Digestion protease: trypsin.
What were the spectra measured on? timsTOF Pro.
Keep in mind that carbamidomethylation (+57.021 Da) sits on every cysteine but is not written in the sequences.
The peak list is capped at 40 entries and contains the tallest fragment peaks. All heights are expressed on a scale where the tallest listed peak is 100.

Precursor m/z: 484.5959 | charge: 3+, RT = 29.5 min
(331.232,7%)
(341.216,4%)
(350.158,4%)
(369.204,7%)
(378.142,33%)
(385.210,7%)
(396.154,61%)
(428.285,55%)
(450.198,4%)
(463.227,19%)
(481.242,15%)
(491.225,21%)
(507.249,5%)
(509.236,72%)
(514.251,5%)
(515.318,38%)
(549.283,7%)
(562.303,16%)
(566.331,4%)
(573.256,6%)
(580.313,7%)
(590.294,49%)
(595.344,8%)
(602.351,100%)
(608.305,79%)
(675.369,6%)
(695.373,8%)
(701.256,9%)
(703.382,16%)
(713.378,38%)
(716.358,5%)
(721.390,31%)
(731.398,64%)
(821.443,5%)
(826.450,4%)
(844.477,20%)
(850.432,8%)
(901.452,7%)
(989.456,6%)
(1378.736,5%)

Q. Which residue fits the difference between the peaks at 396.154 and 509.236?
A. The step is 113.082; leucine or isoleucine (L/I) has residue mass 113.084 and matches it.

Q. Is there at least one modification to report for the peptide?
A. No modification to report.

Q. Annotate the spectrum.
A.
- y3+ +LAK, 331.232
- y4+ +P, 428.285
- y5+ +S, 515.318
- y6+ +S, 602.351
- y7+ +E, 731.398
- y8+ +L, 844.477
- b3+ +EEH, 396.154
- b4+ +I, 509.236
- b5+ +V, 608.305
- b6+ +L, 721.390
- b7+ +E, 850.432
- y7-H2O+, 713.378
- b3-H2O+, 378.142
- b4-H2O+, 491.225
- b5-H2O+, 590.294
- b6-H2O+, 703.382
- a4+, 481.242
- a5+, 580.313
- SSPL internal, 385.210

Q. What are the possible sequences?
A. {"EEHIVLESSPLAK": "high"}

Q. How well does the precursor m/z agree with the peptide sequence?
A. We calculate m/z 484.5962, so the error is -0.6 ppm.

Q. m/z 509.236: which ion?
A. m/z 509.236 represents b4+, namely the first 4 residues (EEHI), charge 1+.